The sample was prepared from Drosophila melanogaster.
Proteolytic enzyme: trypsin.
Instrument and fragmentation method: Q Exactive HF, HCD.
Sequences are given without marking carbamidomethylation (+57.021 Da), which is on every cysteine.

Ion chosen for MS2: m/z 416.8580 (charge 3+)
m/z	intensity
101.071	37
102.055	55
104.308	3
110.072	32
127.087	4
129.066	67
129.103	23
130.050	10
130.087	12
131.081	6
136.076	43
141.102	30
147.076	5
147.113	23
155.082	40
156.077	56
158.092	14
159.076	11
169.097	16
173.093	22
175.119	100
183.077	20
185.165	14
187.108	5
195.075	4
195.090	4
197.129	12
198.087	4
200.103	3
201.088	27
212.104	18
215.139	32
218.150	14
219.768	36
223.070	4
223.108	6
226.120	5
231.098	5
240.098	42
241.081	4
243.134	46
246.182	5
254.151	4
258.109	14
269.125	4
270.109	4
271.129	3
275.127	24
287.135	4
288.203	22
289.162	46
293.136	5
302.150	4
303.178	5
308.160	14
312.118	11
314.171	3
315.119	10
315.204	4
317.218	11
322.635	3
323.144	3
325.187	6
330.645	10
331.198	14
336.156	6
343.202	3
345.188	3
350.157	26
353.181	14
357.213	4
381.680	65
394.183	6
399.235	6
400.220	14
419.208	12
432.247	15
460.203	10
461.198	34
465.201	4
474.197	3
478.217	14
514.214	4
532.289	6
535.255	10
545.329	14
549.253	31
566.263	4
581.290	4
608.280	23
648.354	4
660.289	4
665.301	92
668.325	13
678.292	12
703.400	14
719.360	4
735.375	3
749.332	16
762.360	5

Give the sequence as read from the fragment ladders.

The uncharged mass of the precursor at m/z 416.8580 (3+) is 1247.552 Da.

y series from the C-terminal end, starting value H2O + H+ (19.018):
y1 156.077: +137.059 = H
y2 293.136: +137.059 = H
y3 350.157: +57.021 = G
y4 478.217: +128.060 = Q
y5 549.253: +71.036 = A
y6 678.292: +129.039 = E
y7 749.332: +71.040 = A
Step from the final y ion to the whole peptide (MH+): 499.23 = a gap (residues unknown)

Together the steps give [gap 499.23]AEAQGHH, with each open stretch written as its mass.

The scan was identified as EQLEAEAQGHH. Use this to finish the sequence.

EQLE weighs 499.228, for the gap of 499.23.
Calculated mass 1247.553 Da; observed 1247.552 Da.

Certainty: confident, 99%
Peaks accounted for: 156.077 is y1, 102.055 is a1, 240.098 is b2-H2O, 101.071 is immonium Q, 110.072 is immonium H, 549.253 is y5, 350.157 is y3, 275.127 is y5(2+), 749.332 is y7, 478.217 is y4, 353.181 is b3-H2O, 258.109 is b2, 678.292 is y6, 330.645 is y6-H2O(2+), 460.203 is y4-H2O, 394.183 is internal AQGH, 231.098 is y4-NH3(2+), 293.136 is y2, 660.289 is y6-H2O, 241.081 is b2-NH3, 323.144 is internal QGH, 343.202 is a3, 314.171 is internal LEA